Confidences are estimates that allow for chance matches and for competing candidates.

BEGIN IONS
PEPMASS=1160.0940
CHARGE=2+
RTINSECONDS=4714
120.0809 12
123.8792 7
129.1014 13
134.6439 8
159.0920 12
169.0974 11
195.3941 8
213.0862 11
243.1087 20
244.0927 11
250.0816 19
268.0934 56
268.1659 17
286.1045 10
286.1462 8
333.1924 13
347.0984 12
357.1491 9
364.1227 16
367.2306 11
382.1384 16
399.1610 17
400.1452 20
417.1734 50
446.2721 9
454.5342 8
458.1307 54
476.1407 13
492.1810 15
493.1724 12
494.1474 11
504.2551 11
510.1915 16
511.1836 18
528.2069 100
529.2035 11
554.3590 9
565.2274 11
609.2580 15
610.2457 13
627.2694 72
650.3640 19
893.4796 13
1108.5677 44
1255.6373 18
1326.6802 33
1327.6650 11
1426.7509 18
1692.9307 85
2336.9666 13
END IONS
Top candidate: [+42.0106]-ENNQVPAVVAFSQGSVGFLWK
Confidence in the match: 75%
Neutral mass: 2318.173 Da
Matched peaks: 333.1924 y2, 446.2721 y3, 650.3640 y5, 893.4796 y8, 1108.5677 y10, 1255.6373 y11, 1326.6802 y12, 1692.9307 y16, 286.1045 b2, 400.1452 b3, 528.2069 b4, 627.2694 b5, 129.1014 y1-18, 268.0934 b2-18, 382.1384 b3-18, 510.1915 b4-18, 511.1836 b4-17, 609.2580 b5-18, 610.2457 b5-17, 169.0974 internal-PA, 243.1087 internal-NQ, 268.1659 internal-VPA, 357.1491 internal-NNQ, 367.2306 internal-VPAV, 504.2551 internal-GFLW, 120.0809 imm. F, 159.0920 imm. W

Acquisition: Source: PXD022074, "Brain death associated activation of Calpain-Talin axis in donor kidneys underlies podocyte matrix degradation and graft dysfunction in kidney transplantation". Organism of origin: Homo sapiens. Sample conditions: run type: fraction series; material: kidney cortex biopsy, pooled; fraction: gel slice 06. Digestion of the proteins employed trypsin. Acquisition was done on Q Exactive HF.